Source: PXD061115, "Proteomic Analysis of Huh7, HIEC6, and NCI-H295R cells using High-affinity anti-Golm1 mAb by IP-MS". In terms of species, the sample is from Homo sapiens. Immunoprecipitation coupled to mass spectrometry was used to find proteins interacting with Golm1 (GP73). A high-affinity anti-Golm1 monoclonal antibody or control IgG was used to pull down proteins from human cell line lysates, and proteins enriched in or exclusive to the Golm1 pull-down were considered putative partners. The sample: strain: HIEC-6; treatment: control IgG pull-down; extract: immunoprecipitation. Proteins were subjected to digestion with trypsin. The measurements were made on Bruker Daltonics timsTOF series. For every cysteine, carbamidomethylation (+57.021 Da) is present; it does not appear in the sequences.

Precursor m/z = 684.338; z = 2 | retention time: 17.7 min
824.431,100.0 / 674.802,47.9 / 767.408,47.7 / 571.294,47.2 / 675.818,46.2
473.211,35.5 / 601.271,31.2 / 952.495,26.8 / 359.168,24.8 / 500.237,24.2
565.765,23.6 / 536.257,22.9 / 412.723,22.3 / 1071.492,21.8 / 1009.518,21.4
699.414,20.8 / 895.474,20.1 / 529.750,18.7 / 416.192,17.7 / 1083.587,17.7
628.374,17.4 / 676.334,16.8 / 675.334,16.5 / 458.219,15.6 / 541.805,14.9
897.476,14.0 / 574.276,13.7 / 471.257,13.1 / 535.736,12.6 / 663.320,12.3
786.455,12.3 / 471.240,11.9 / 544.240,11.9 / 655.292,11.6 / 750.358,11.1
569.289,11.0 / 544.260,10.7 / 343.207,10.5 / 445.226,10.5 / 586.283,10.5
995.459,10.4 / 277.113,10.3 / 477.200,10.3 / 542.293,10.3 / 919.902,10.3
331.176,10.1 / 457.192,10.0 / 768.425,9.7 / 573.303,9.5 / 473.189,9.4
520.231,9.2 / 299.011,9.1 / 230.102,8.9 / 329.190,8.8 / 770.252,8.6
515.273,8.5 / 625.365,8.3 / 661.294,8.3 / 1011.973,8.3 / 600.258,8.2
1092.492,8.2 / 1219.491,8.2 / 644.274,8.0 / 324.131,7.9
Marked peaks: y9 824.43; y8 767.41; y6 571.29; parent-17^2 675.82; b5 473.21; b7 601.27; y11 952.50; b3 359.17; y9^2 412.72; y12 1009.52; y10 895.47; b4 416.19; parent-18^2 675.33; y13^2 569.29; b6 544.26; a3 331.18; y3 329.19
Assignment: [Delta:H(2)C(2)]-FGQGGAGPVGGQGPR - 90%
Intensity explained: 45%
Backbone bonds with an ion: 8 of 14
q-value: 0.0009
Organism: Homo sapiens
Measured neutral mass: 1366.661 Da
Order not fixed by the main ion series: F1-G2, P8-V9, G10-Q12, G13-R15